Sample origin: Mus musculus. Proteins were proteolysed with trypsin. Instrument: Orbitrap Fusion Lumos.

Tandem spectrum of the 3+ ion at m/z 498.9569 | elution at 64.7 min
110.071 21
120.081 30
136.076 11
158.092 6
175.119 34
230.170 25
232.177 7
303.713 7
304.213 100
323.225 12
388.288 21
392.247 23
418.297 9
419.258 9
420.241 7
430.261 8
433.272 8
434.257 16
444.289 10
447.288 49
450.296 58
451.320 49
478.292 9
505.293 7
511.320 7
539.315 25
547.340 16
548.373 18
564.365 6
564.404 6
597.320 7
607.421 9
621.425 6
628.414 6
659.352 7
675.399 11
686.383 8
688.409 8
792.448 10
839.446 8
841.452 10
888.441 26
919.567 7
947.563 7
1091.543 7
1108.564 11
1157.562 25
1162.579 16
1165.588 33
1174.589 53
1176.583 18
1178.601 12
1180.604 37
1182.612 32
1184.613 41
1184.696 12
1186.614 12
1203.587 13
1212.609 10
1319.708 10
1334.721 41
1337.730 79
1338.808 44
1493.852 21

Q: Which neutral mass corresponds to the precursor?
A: Take the m/z, subtract 1.00728, multiply what remains by 3, and you get 1493.849 Da.

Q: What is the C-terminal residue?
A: R = arginine.

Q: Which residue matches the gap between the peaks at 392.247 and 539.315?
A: The peaks are 147.068 apart, matching phenylalanine (F) with residue mass 147.068.

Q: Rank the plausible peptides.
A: (tmtpro)-SFFSDK(tmtpro)R
Confidence: firm

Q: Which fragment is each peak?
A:
* 120.081 = immonium F
* 158.092 = y1-17
* 175.119 = y1
* 304.213 = y2(2+)
* 392.247 = b1
* 511.320 = a2
* 539.315 = b2
* 607.421 = y2
* 686.383 = b3
* 792.448 = y4-17
* 888.441 = b5

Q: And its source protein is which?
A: Transmembrane emp24 domain-containing protein 7 (Tmed7, D3YZZ5), residues 210 to 216.

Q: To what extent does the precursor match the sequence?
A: The computed m/z is 498.9569; the error is therefore +0.1 ppm.

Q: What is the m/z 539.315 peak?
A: For m/z 539.315, the assignment is b2: the first 2 residues (SF), charge 1+.

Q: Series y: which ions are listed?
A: y1 and y2.